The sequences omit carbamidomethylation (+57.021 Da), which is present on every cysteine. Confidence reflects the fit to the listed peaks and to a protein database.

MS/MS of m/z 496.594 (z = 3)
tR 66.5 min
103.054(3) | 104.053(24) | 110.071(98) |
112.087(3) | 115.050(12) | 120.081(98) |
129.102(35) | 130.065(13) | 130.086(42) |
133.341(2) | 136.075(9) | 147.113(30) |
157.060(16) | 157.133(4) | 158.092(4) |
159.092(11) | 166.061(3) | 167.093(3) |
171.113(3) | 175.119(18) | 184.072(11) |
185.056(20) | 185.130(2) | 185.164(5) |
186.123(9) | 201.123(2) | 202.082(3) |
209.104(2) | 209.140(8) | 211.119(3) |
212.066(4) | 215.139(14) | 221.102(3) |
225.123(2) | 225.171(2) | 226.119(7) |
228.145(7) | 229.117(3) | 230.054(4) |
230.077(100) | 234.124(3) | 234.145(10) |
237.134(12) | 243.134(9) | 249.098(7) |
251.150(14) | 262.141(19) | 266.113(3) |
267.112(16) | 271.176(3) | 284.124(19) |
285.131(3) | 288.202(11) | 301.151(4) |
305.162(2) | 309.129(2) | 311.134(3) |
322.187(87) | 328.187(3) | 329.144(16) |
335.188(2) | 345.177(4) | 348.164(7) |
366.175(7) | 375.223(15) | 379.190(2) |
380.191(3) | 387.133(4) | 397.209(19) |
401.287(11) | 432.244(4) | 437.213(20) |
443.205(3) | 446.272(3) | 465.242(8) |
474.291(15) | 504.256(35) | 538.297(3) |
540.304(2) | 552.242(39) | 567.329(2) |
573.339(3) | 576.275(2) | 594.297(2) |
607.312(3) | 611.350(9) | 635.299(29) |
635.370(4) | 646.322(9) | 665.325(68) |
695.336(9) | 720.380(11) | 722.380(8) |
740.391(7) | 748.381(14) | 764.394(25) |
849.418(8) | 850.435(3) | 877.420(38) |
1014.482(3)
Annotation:
m/z 147.113: y1
m/z 262.141: y2
m/z 375.223: y3
m/z 474.291: y4
m/z 611.350: y5
m/z 740.391: y6
m/z 228.145: b2
m/z 504.256: b4
m/z 635.299: b5
m/z 748.381: b6
m/z 877.420: b7
m/z 1014.482: b8
m/z 129.102: y1-H2O
m/z 130.086: y1-NH3
m/z 722.380: y6-H2O
m/z 211.119: b2-NH3
m/z 328.187: int VLD
m/z 348.164: int EHV-H2O
m/z 366.175: int EHV
m/z 380.191: int IEH
m/z 465.242: int HVLD
m/z 104.053: Imm-M
m/z 110.071: Imm-H
m/z 112.087: Imm-R-NH3
m/z 120.081: Imm-F
Peptide call: ARFEMIEHVLDK (confidence 0.99)
Modifications: none
Chemical formula: C66H106N18O19S
Calculated mass: 1486.7602 Da
Cleavages seen: 9 of 11
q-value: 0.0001
Precursor neutral mass: 1486.760 Da

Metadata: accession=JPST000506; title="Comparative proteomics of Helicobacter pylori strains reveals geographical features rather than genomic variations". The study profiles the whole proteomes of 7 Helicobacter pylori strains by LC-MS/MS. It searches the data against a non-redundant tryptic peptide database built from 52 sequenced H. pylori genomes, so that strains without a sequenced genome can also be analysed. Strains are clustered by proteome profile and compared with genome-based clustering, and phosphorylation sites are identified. Sample conditions: organism: Helicobacter pylori. Digestion protease: trypsin.